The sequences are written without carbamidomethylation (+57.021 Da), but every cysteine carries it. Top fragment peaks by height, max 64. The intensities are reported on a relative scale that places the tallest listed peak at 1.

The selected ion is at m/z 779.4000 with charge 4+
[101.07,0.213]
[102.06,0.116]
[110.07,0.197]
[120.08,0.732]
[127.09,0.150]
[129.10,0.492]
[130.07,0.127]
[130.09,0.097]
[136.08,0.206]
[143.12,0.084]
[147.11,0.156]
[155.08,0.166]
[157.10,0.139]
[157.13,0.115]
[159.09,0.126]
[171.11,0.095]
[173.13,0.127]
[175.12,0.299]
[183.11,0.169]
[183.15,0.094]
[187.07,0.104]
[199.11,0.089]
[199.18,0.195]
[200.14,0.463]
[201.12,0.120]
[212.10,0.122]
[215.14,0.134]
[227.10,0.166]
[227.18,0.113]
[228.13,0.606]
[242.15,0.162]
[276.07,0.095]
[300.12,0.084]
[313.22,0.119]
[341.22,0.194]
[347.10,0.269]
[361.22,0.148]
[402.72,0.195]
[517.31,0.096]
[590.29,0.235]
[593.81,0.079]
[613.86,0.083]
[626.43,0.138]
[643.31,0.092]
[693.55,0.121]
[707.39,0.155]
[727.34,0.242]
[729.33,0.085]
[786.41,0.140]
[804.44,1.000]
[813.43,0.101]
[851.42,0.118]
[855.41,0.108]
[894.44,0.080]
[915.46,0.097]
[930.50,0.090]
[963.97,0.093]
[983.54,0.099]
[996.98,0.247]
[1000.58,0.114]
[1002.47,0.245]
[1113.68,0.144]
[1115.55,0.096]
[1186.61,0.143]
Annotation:
y1+ +R 175.12
y3+ +VS 361.22
y6+ +GGD 590.29
y7+ +H 727.34
y8+ +Q 855.41
y9+ +F 1002.47
y10+ +L 1115.55
y11+ +A 1186.61
y11++ 593.81
y15++ 786.41
y17++ +EE 915.46
y18++ +P 963.97
b7+ 813.43
b9+ +LG 983.54
Q immonium 101.07
E immonium 102.06
H immonium 110.07
F immonium 120.08
Likeliest peptide: KVQELQSLGFGPEEGSLQALFQHGGDVSR isolated at M+1
How sure: probable, 90%
Elemental formula: C136H213N39O45 | Theoretical neutral mass: 3112.5578 Da | Bond coverage: 13 of 28 | Taxon: Homo sapiens | Observed mass: 3113.571 Da (M+1 peak) | Order not fixed by the main ion series: K1-S7, L8-G9, F10-G11, G15-Q18, G24-D26, V27-S28

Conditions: Sample: Homo sapiens. The sample: material: peripheral blood mononuclear cells; treatment: untreated control; extract: cytoplasmic proteins; method: LC-MS/MS, Q Exactive. The proteins were cleaved with trypsin. Fragmentation type: HCD.